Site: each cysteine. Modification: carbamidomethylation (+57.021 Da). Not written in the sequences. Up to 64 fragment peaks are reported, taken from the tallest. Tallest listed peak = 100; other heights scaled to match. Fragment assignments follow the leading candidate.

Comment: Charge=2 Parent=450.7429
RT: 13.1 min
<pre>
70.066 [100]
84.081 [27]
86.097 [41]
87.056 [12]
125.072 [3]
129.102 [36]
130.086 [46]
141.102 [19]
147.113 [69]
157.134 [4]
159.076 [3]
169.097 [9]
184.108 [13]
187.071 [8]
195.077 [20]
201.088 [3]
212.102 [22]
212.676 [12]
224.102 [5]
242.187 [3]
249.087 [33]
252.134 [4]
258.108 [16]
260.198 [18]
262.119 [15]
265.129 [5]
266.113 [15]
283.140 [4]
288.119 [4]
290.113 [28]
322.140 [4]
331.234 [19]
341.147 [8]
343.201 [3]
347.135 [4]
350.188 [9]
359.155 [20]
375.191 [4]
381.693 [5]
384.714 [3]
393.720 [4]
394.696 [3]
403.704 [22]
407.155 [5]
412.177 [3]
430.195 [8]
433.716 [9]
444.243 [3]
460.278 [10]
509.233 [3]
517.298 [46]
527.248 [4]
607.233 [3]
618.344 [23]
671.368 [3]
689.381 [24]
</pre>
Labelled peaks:
  147.113 y1
  260.198 y2
  331.234 y3
  460.278 y4
  517.298 y5
  618.344 y6
  689.381 y7
  393.720 y8^2+
  212.102 b2
  283.140 b3
  129.102 y1-H2O
  130.086 y1-NH3
  242.187 y2-H2O
  671.368 y7-H2O
  384.714 y8-H2O^2+
  195.077 b2-NH3
  265.129 b3-H2O
  266.113 b3-NH3
  87.056 a1
  184.108 a2
  141.102 int. PA-CO
  159.076 int. TG
  169.097 int. PA
  187.071 int. GE
  201.088 int. EA
  258.108 int. GEA
  288.119 int. TGE
  359.155 int. ATGE
  527.248 int. PATGEA
  70.066 imm. P
  84.081 imm. K-NH3
  86.097 imm. L/I
Likeliest peptide: NPATGEAIK (99%)
Modifications: none | Error: +0.0 ppm | Explained intensity: 76% | Cleavages seen: 8 of 8 | Order not shown by the fragments: none

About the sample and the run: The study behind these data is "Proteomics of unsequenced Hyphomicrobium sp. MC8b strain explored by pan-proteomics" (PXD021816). Sampled organism(s): Hyphomicrobium sp. MC8b. Experimental condition: strain: MC8b; material: cells; medium: mineral minimal medium; time: exponential phase; genome: PRJEB40967. The proteins were cleaved with trypsin. Instrument for these spectra: Q Exactive HF.